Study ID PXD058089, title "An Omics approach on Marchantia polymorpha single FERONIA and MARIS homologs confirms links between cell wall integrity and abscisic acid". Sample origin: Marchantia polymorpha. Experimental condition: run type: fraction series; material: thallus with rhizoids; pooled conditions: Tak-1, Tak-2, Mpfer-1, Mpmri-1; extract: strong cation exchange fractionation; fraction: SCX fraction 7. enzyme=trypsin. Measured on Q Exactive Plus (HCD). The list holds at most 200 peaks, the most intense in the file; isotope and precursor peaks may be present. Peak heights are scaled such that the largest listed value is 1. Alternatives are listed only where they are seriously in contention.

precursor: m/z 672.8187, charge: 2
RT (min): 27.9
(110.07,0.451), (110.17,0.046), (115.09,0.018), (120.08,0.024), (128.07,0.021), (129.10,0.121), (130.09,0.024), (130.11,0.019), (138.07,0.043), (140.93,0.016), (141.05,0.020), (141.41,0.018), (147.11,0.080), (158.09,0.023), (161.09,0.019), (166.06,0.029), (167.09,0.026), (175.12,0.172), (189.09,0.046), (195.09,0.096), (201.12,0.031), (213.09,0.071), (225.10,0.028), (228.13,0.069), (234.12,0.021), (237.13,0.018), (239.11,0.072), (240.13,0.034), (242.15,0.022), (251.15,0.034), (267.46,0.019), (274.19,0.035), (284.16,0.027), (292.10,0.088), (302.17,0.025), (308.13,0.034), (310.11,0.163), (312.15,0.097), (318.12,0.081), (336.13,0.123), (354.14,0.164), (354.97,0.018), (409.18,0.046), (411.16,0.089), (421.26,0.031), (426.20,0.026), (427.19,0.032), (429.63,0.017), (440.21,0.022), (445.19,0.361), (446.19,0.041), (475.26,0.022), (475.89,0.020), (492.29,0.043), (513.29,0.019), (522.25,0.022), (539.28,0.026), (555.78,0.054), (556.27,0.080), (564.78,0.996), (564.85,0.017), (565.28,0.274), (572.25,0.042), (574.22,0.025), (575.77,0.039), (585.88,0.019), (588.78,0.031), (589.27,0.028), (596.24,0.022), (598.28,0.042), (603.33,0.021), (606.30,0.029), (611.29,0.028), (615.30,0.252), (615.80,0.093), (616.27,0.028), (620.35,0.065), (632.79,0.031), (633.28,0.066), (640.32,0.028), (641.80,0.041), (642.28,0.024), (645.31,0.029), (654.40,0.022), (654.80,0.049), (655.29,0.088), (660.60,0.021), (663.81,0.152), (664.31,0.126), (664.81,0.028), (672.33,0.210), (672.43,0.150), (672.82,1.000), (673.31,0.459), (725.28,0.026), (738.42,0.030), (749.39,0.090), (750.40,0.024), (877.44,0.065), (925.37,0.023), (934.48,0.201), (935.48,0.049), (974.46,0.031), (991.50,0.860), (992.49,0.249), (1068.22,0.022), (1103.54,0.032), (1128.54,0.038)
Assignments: 175.12 = y(1)+ +R | 274.19 = y(2)+ +V | 421.26 = y(3)+ +F | 492.29 = y(4)+ +A | 620.35 = y(5)+ +Q | 749.39 = y(6)+ +E | 934.48 = y(8)+ +GQ | 991.50 = y(9)+ +G | 564.78 = y(10)++ +H | 615.30 = y(11)++ +T | 354.14 = b(3)+ +DTH | 411.16 = b(4)+ +G | 596.24 = b(6)+ +GQ | 725.28 = b(7)+ +E | 158.09 = y(1)-NH3+ | 603.33 = y(5)-NH3+ | 974.46 = y(9)-NH3+ | 555.78 = y(10)-H2O++ | 556.27 = y(10)-NH3++ | 606.30 = y(11)-H2O++ | 336.13 = b(3)-H2O+ | 189.09 = a(2)+ | 663.81 = precursor-H2O++ | 672.82 = precursor++ | 167.09 = internal HG-CO | 195.09 = internal HG | 239.11 = internal TH | 110.07 = immonium H | 120.08 = immonium F | 565.28 = y(10)++ isotope | 615.80 = y(11)++ isotope | 664.31 = precursor-H2O++ isotope | 673.31 = precursor++ isotope | 750.40 = y(6)+ isotope | 935.48 = y(8)+ isotope | 992.49 = y(9)+ isotope
First choice: DTHGGQEQAFVR
Estimated confidence: confident
Modifications: none
Elemental formula: C56H85N19O20
Calculated monoisotopic mass: 1343.6218 Da
Matched intensity: 66%
Bond coverage: 10 of 11
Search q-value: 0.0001
Taxon: Marchantia polymorpha